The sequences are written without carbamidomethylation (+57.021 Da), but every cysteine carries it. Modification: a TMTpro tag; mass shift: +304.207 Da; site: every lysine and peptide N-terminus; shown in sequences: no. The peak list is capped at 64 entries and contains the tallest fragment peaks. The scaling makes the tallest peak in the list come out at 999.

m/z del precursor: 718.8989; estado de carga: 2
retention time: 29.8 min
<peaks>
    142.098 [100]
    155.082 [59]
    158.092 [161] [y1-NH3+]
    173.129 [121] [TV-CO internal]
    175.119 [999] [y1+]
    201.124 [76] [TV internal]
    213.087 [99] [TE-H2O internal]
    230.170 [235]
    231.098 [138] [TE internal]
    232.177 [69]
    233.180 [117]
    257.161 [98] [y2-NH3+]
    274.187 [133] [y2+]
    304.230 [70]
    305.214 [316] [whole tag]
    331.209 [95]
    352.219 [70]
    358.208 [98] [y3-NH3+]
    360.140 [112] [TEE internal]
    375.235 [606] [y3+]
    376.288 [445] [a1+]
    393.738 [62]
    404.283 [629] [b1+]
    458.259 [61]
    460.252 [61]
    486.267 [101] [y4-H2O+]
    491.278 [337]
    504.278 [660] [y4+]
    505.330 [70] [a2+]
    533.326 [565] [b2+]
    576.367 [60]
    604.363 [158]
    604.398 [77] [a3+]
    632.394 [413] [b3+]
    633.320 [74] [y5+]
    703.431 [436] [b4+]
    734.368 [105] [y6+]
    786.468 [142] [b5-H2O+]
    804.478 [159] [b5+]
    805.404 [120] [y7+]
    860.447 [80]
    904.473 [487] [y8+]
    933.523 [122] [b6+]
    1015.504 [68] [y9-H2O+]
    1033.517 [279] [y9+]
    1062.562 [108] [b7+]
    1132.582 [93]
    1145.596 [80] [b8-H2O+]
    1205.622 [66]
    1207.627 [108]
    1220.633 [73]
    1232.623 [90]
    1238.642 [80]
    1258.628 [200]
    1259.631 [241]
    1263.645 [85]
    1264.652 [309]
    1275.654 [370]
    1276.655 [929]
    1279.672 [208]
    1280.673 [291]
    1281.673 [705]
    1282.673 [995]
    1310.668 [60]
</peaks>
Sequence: VEVATEETVR - almost certain
Modified residues: only the fixed ones; Theoretical neutral mass: 1435.7843 Da; Precursor error: -0.7 ppm; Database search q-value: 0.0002; Neutral mass: 1435.783 Da; Order not fixed by the main ion series: none

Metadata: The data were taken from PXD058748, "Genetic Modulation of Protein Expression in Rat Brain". Sampled organism(s): Rattus norvegicus. Sample details: material: whole brain. Digestion protease: trypsin. The measurements used Orbitrap Fusion as the mass spectrometer and HCD for fragmentation.